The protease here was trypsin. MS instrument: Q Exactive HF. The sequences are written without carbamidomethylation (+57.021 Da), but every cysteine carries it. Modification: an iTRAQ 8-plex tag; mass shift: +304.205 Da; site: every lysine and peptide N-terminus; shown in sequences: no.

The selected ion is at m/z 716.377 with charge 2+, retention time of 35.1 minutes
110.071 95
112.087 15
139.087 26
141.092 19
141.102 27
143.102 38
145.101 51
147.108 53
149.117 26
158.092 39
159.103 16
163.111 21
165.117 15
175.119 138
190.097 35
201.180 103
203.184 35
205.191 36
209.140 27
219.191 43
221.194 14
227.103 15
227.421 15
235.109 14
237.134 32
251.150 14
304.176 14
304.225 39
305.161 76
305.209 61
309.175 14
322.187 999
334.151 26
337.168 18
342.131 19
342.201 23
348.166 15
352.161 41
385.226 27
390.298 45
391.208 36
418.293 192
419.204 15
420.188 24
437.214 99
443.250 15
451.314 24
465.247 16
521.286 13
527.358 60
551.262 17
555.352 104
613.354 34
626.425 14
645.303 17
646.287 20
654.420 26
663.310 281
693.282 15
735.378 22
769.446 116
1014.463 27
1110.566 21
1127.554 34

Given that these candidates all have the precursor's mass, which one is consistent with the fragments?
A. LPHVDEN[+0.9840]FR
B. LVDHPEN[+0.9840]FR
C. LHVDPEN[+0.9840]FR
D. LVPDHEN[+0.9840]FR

C
Per candidate, the matched b and y ions number 6 for A, 9 for B, 11 for C and 7 for D.

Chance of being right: 0.99
Annotation: 322.187 -> y2, 663.310 -> y5, 418.293 -> b1, 175.119 -> y1, 769.446 -> b4, 555.352 -> b2, 437.214 -> y3, 110.071 -> Imm-H, 305.161 -> y2-NH3, 305.209 -> intact tag, 527.358 -> a2, 390.298 -> a1, 352.161 -> int. HVD, 158.092 -> y1-NH3, 237.134 -> int. HV, 385.226 -> b4^2, 1014.463 -> y8, 209.140 -> int. HV-CO, 654.420 -> b3, 420.188 -> y3-NH3, 1110.566 -> b7, 646.287 -> y5-NH3, 645.303 -> y5-H2O, 112.087 -> Imm-R-NH3, 419.204 -> y3-H2O, 227.103 -> int. PE, 304.176 -> y2-H2O, 626.425 -> a3